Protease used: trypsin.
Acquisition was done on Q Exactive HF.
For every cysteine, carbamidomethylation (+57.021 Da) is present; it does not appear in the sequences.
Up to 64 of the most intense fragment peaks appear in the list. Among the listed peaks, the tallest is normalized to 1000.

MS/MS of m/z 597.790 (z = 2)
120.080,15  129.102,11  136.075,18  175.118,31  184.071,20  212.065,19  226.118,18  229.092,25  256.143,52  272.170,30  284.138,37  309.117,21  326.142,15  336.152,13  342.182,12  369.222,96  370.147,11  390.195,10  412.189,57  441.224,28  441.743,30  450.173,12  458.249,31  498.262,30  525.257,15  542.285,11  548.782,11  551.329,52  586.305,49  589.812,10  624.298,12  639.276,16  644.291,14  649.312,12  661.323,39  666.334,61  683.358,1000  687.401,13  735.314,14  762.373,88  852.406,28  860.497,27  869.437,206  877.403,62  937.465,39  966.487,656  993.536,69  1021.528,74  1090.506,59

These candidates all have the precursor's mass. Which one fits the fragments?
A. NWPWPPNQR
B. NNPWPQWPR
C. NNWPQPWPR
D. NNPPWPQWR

B: NNPWPQWPR. b and y ions that find a matching peak: 1 for A, 10 for B, 7 for C and 6 for D.

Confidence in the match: 99%
What each peak is:
  683.358 y5
  966.487 y7
  869.437 y6
  666.334 y5-NH3
  256.143 int PW-CO
  586.305 y4
  284.138 int PW
  458.249 y3
  175.118 y1
  272.170 y2
  852.406 y6-NH3
  441.224 y3-NH3
  229.092 b2
  309.117 b3-NH3
  212.065 b2-NH3
  226.118 int PQ
  326.142 b3
  342.182 y5++